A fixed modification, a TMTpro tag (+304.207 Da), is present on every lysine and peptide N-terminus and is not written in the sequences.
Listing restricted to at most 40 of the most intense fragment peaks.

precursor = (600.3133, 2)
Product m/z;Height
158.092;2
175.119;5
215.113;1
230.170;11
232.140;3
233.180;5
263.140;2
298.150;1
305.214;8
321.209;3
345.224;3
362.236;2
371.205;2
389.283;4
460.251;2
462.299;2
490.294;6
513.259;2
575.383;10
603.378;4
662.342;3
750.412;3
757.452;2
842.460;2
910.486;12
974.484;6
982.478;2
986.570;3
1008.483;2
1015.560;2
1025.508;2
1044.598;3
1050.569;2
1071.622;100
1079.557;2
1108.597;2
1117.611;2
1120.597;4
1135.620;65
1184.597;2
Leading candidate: GQIM[Oxidation]AM[Oxidation]GR
Posterior probability: 90%
Other candidates: none close
Elemental formula: C42[13C]7H87N13[15N]2O15S2; Explained intensity: 18%; Backbone bonds with an ion: 6 of 7
Ion assignments: [(158.092, "y_1-NH3"), (175.119, "y_1"), (215.113, "y_2-NH3"), (232.140, "y_2"), (305.214, "whole tag"), (362.236, "b_1"), (462.299, "a_2"), (490.294, "b_2"), (575.383, "a_3"), (603.378, "b_3"), (750.412, "b_4"), (757.452, "b_5-CH4SO"), (1008.483, "b_7-NH3"), (1025.508, "b_7")]

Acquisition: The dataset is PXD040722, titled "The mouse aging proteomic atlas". Organism: Mus musculus. Sample conditions: strain: C57BL/6J; genotype: wild type; mixed in run: ages 6, 15, 24 and 30 months. The peptides result from digestion with trypsin. For these measurements the instrument was Orbitrap Fusion Lumos.